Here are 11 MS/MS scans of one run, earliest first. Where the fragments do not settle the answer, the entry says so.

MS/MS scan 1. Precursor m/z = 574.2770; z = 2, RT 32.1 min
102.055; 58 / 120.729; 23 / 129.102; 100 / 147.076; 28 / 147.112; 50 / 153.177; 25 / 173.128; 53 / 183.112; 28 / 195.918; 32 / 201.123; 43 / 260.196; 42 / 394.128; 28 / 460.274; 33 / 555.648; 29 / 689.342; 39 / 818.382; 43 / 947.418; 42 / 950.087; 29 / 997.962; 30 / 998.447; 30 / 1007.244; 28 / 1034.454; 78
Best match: LSEENDAQ[Deamidated]IK 0.95
Formula: C47H78N12O21; Matched intensity: 68%; Species: Blautia producta
Assigned peaks:
ion	m/z
y(1)-H2O	129.10
y(9)	1034.45
immonium E	102.06
a(2)	173.13
y(1)	147.11
b(2)	201.12
y(7)	818.38
y(8)	947.42
y(2)	260.20
y(6)	689.34
y(4)	460.27
b(2)-H2O	183.11

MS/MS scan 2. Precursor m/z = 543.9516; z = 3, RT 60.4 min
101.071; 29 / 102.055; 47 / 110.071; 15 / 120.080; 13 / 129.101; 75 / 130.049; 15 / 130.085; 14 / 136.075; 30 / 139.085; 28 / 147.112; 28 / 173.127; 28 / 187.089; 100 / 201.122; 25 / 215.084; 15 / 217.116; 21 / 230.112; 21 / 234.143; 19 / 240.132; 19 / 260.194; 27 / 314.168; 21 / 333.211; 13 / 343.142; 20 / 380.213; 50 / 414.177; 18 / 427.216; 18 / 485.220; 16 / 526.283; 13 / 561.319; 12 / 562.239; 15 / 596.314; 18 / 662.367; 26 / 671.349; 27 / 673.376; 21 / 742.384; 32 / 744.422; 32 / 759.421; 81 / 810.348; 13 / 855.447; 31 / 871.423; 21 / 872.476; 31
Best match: KWLAN[Deamidated]GAQ[Deamidated]PTEVVSK 0.90
Formula: C73H116N18O24; Matched intensity: 47%; Species: Blautia producta
Assigned peaks:
ion	m/z
y(7)	759.42
y(1)-H2O	129.10
y(7) 2+	380.21
immonium E	102.06
b(7)	742.38
y(1)	147.11
b(6)	671.35
y(6)	662.37
y(2)-NH3	217.12
b(8)	871.42
y(2)	234.14
b(8)-H2O 2+	427.22
b(5)-H2O	596.31
y(1)-NH3	130.09
y(3)	333.21
int. PTEVV	526.28
y(5)	561.32

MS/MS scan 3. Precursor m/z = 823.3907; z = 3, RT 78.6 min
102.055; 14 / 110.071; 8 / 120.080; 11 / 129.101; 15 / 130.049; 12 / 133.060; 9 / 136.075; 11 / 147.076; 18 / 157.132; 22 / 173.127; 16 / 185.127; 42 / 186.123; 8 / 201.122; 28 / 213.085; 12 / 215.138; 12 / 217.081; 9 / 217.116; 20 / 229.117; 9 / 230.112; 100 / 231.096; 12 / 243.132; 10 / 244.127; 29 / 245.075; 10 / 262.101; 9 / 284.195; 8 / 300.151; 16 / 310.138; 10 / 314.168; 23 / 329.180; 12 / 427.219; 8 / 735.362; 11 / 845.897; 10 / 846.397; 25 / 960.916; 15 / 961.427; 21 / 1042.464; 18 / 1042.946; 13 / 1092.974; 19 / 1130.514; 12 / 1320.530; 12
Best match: IAVTYDN[Deamidated]GEVFQHFGHTEQFK 0.90
Formula: C113H158N28O35; Matched intensity: 34%; Species: Blautia producta
Assigned peaks:
ion	m/z
b(2)	185.13
y(7)	846.40
a(2)	157.13
y(18) 2+	1092.97
y(17) 2+	1042.46
y(1)-H2O	129.10
y(16) 2+	960.92
immonium E	102.06
y(9)	1130.51
immonium F	120.08
immonium Y	136.08
y(14) 2+	845.90
immonium H	110.07
b(3)	284.20

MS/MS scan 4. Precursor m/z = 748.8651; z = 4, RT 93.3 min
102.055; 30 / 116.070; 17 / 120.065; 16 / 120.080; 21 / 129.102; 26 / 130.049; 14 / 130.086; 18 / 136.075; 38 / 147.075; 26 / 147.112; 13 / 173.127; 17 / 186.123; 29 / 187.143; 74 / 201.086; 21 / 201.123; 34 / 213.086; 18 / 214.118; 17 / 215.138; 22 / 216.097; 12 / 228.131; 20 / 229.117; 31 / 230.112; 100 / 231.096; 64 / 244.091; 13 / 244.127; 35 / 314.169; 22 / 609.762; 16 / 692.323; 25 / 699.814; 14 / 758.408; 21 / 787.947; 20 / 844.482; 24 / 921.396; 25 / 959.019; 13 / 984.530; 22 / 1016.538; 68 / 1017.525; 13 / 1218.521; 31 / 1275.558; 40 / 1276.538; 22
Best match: AKEQLEAGATYLDVNIGPAENDGEDLMK isolated at M+1 0.60 / another sequence or form 0.40
Assigned peaks:
ion	m/z
y(12)	1275.56
immonium Y	136.08
y(11)	1218.52
immonium E	102.06
y(1)-H2O	129.10
y(8)	921.40
y(6)	692.32
y(1)-NH3	130.09
y(11) 2+	609.76
y(1)	147.11

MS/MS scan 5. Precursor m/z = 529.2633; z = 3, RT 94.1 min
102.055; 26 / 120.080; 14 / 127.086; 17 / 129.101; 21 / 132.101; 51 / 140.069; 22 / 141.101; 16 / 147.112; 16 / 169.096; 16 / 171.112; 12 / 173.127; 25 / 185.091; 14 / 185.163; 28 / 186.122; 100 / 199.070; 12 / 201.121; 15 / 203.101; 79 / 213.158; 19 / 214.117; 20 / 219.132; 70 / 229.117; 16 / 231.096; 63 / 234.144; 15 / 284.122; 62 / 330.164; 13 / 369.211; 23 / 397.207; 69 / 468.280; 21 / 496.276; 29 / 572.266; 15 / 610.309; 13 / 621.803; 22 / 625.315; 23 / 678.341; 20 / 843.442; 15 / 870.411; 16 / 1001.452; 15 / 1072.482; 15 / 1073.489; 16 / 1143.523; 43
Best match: TELVAAMAEATELSK with a sodium ion in place of a proton (+21.982 Da); the site is not settled 0.90
Species: Blautia producta
Assigned peaks:
ion	m/z
a(2)	203.10
b(2)	231.10
y(11)	1143.52
b(5)-H2O	496.28
immonium E	102.06
y(12) 2+	621.80
y(1)-H2O	129.10
y(13) 2+	678.34
y(8)	870.41
y(1)	147.11
y(10) isotope	1073.49
y(11) 2+	572.27
y(9)	1001.45
y(10)	1072.48
y(2)	234.14
int. ELS	330.16

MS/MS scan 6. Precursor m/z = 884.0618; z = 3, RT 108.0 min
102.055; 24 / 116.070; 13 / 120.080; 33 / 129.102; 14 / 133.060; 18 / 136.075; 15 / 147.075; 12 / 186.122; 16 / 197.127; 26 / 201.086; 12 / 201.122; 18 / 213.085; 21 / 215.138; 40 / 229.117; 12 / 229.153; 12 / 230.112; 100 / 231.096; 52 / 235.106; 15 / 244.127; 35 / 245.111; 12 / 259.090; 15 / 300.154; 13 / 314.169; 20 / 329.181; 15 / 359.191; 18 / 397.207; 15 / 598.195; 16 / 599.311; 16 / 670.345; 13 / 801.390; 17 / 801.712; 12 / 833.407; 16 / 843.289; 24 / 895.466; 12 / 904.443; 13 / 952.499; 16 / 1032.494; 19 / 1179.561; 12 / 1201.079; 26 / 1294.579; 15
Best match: EIEEM[Oxidation]NFLMAEDFGAAYASHIDK isolated at M+3 0.45 / EIEEMNFLM[Oxidation]AEDFGAAYASHIDK isolated at M+3 0.35 / EIEEM[Oxidation]N[Deamidated]FLMAEDFGAAYASHIDK isolated at M+2 0.10
Species: Blautia producta
Assigned peaks for the first candidate:
ion	m/z
a(2)	215.14
y(2)-H2O	244.13
immonium F	120.08
a(1)	102.06
y(10)	1032.49
y(5)	599.31
y(7)	833.41
y(12)	1294.58
immonium Y	136.08
y(1)-H2O	129.10
y(8)	904.44
y(6)	670.35
y(5) 2+	300.15
y(11)	1179.56
y(2)-NH3	245.11

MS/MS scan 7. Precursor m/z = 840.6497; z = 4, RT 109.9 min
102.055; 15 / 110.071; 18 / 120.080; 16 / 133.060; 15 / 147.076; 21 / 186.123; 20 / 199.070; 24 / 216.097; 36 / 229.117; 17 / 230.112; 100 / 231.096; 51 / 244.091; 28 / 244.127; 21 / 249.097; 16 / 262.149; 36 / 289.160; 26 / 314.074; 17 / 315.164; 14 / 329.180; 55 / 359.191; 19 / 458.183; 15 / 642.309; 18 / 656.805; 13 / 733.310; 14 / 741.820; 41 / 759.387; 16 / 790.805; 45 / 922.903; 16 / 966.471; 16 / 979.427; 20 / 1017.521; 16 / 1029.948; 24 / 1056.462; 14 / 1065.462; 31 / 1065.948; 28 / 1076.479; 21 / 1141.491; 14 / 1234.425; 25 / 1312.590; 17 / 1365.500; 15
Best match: AGDVDIALTSATIATNDIDGMHVEEVESVDNR isolated at M+2 0.90
Formula: C138H225N39O56S; Matched intensity: 30%; Species: Blautia producta
Assigned peaks:
ion	m/z
a(3)	216.10
y(19) 2+	1065.46
b(3)	244.09
y(2)	289.16
y(18) 2+	1029.95
y(9)	1076.48
y(17) 2+	979.43
immonium H	110.07
b(7)	642.31
y(11)	1312.59
immonium E	102.06
b(5)	458.18
y(19)-H2O 2+	1056.46
y(11) 2+	656.81

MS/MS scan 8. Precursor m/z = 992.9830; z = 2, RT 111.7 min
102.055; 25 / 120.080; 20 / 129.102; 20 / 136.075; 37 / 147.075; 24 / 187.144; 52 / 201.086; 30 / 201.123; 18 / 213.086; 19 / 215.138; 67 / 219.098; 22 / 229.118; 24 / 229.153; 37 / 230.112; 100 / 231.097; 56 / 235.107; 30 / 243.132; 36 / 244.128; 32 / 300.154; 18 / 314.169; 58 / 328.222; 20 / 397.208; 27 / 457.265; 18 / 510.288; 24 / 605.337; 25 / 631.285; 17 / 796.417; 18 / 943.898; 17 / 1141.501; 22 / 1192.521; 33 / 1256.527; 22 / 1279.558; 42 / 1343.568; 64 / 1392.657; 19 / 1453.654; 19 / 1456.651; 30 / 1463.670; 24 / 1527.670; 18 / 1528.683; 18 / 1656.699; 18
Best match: TILEALSDDEEYGM[Oxidation]ILR isolated at M+1 0.99
Formula: C85H138N20O32S; Matched intensity: 44%; Species: Blautia producta
Assigned peaks:
ion	m/z
b(2)	215.14
y(11)	1343.57
int. LEA	314.17
a(2)	187.14
immonium Y	136.08
y(12)	1456.65
y(5)	605.34
immonium E	102.06
b(5)-H2O	510.29
y(10)	1256.53
y(9)	1141.50
b(3)	328.22
y(12)-CH4SO	1392.66
y(13) isotope	1528.68
y(13)	1527.67
b(4)	457.27
y(14)	1656.70

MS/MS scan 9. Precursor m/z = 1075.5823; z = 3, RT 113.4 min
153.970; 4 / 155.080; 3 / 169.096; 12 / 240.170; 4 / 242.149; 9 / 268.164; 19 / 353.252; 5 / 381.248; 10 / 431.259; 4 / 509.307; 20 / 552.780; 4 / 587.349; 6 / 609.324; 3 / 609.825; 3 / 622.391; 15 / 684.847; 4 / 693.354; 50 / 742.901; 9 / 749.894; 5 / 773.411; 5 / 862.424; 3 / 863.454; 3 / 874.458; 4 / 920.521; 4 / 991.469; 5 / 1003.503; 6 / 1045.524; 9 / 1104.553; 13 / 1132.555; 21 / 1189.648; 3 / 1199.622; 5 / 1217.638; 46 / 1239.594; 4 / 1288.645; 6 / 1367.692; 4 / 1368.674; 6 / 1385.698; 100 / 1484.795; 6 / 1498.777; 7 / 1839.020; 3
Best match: TIDKFQEELLPAVIQIPGVSGNTGEGVQGVK isolated at M+1 0.90
Formula: C143H235N37O47; Matched intensity: 94%; Species: Blautia producta
Assigned peaks:
ion	m/z
y(15)	1385.70
y(15) 2+	693.35
b(10)	1217.64
y(12)	1132.56
int. PAVIQ	509.31
int. PAV	268.16
int. PAVIQI	622.39
b(9)	1104.55
int. PA	169.10
int. LPAV	381.25
y(11)	1045.52
int. IQ	242.15
b(13) 2+	742.90
y(16)	1498.78
b(13)	1484.80
y(6)	587.35
y(14)	1288.65
y(15)-NH3	1368.67
y(8)	773.41
y(16) 2+	749.89
b(10)-H2O	1199.62
b(8)	991.47
b(12)-NH3 2+	684.85
y(15)-H2O	1367.69
b(9) 2+	552.78
y(9)	874.46
y(4)	431.26
b(7)	862.42
b(10) 2+ isotope	609.83
b(16)	1839.02
b(10) 2+	609.32
int. PG	155.08
a(10)	1189.65

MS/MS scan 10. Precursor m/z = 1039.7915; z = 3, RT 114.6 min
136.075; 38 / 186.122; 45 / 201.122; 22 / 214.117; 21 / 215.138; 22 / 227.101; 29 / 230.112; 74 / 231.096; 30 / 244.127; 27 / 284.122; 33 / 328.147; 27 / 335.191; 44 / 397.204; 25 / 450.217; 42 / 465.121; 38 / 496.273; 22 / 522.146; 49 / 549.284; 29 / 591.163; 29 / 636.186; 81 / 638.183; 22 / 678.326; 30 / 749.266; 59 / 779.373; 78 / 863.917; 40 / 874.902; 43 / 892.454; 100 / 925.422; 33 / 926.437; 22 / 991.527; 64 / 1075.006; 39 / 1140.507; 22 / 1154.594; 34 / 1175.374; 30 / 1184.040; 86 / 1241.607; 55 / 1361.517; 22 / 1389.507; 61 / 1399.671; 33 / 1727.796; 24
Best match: CPYCGNISMGEITPETGTSYVLTEVDTSK and a sodium ion in place of a proton (+21.982 Da), position not fixed by the fragments 0.40 / another sequence or form 0.60
Assigned peaks:
ion	m/z
y(8)	892.45
y(22) 2+	1184.04
y(7)	779.37
y(9)	991.53
y(11)	1241.61
y(3)	335.19
y(16) 2+	874.90
y(4)	450.22
y(20) 2+	1075.01
immonium Y	136.08
y(10)	1154.59
y(13)	1399.67
y(17) 2+	925.42
y(6)	678.33
int. TE	231.10
y(5)	549.28
int. IS	201.12
y(9) 2+	496.27
int. IT	215.14
y(21) 2+	1140.51

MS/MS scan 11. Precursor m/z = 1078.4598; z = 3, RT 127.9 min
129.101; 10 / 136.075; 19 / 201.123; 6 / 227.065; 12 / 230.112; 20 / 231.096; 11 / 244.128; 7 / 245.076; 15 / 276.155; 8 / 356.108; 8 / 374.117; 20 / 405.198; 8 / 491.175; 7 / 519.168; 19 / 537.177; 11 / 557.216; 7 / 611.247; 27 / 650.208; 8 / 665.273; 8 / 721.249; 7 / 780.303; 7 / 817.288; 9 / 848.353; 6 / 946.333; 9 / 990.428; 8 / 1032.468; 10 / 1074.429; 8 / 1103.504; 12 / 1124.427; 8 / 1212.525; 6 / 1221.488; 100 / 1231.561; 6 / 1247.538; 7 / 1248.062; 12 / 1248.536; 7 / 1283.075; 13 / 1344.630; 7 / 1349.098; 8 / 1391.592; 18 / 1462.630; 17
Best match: EDEYMAAAESFHEFIAGLPSEQDMEEKE isolated at M+1 0.90
Formula: C139H202N32O53S2; Matched intensity: 67%; Species: Blautia producta
Assigned peaks:
ion	m/z
y(10)	1221.49
y(10) 2+	611.25
b(3)	374.12
immonium Y	136.08
b(4)-H2O	519.17
y(12)	1391.59
y(13)	1462.63
b(2)	245.08
y(23) 2+	1283.08
b(2)-H2O	227.07
b(4)	537.18
b(3)-H2O	356.11
y(5)	665.27
b(5)-H2O	650.21
y(3)	405.20
y(2)	276.16
y(9)	1124.43
b(6)-H2O	721.25
int. PSEQD	557.22
y(22) 2+	1247.54
y(6)	780.30

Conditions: Sample source (organism): Blautia producta ATCC 27340 = DSM 2950. These conditions combined YCFA or BHI medium, different pH values and supplements (yeast extract, short-chain fatty acids or LPS). Full proteomes and low-molecular-weight fractions (after acidic or basic depletion of large proteins) were analysed by bottom-up proteomics, and two conditions were also analysed by top-down proteomics. Cells were lysed by freeze-thaw in guanidine buffer. Large proteins were depleted by ACN precipitation with NaCl/TFA (acidic) or TEAB (basic). Samples were trypsin-digested for bottom-up C18 nanoLC-MS/MS (Q Exactive Plus, DDA HCD) or run intact by top-down C4 LC-FAIMS-MS/MS (Orbitrap Fusion Lumos). Sample details: strain: DSM 2950; genome: CP039126; material: cells; time: exponential phase; medium: YCFA; extract: low-molecular-weight fraction, basic depletion (ACN/TEAB). Proteins were proteolysed with trypsin. Fragmented using HCD.